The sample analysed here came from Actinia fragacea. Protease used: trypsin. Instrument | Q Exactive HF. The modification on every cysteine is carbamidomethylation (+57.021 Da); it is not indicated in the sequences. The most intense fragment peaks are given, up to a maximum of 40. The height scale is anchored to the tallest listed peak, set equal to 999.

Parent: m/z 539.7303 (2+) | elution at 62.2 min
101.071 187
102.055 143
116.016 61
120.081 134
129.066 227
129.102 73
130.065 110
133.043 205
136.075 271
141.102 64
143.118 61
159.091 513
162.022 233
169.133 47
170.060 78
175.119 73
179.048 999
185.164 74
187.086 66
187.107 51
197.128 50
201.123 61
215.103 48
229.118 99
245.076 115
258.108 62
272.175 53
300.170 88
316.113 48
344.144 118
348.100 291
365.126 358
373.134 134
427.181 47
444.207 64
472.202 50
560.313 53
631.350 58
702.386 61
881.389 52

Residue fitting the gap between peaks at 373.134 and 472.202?
The difference is 99.068, which corresponds to valine (V), residue mass 99.068.

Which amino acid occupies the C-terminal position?
The residue is cysteine (C).

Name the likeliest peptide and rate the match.
GAEDVELWC
Confidence: secure, 99%

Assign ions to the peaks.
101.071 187 a2
102.055 143 immonium E
116.016 61 ?
120.081 134 ?
129.066 227 b2
129.102 73 ?
130.065 110 ?
133.043 205 immonium C(cam)
136.075 271 ?
141.102 64 ?
143.118 61 ?
159.091 513 immonium W
162.022 233 ?
169.133 47 ?
170.060 78 ?
175.119 73 ?
179.048 999 y1
185.164 74 ?
187.086 66 ?
187.107 51 int. DV-CO
197.128 50 ?
201.123 61 int. VE-CO
215.103 48 int. DV
229.118 99 int. VE
245.076 115 int. ED
258.108 62 b3
272.175 53 int. LW-CO
300.170 88 int. LW
316.113 48 int. AED
344.144 118 int. EDV
348.100 291 ?
365.126 358 y2
373.134 134 b4
427.181 47 ?
444.207 64 a5
472.202 50 b5
560.313 53 ?
631.350 58 ?
702.386 61 ?
881.389 52 ?